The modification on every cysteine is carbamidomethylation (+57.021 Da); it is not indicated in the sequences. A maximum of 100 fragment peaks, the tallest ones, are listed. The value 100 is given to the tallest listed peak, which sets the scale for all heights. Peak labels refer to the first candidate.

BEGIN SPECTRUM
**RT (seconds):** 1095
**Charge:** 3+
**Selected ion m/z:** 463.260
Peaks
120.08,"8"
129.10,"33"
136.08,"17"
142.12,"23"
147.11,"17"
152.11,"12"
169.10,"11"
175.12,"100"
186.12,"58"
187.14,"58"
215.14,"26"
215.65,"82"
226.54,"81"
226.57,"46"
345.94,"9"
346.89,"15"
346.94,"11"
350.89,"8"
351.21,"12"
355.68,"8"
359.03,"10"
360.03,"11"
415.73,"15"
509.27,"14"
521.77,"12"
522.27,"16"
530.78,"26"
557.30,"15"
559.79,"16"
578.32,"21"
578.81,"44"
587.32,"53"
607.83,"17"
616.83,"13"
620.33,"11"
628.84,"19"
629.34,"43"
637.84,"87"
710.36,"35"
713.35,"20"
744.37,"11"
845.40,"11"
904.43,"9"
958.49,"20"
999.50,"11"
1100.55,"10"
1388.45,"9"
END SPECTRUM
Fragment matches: y1 +R (175.12); y3++ +VR (215.65); y5++ +RD (351.21); y6++ +E (415.73); y8++ +TE (530.78); y9++ +I (587.32); y10++ +T (637.84); b2 +LT (215.14); b8 (958.49); y8-H2O++ (521.77); y8-NH3++ (522.27); y9-H2O++ (578.32); y9-NH3++ (578.81); y10-H2O++ (628.84); y10-NH3++ (629.34); a2 (187.14)
Sequences that fit:
#1 LTITEERDVRR: 99%
Modified residues: none
Intensity explained: 52%
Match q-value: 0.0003
Protein: 40S ribosomal protein S4 (FOMPIDRAFT_1022605, S8EEK6)
Residues: 228-238
Precursor neutral mass: 1386.758 Da
Residues whose order the peaks leave open: T4-E5, R7-D8, V9-R10

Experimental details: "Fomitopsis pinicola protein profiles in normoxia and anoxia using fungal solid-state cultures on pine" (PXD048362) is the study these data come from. The biological material was derived from Fomitopsis pinicola. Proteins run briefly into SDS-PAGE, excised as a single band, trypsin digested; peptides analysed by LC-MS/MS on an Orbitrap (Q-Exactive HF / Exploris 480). The peptides come from proteins digested with trypsin. The instrument was Orbitrap Exploris 480.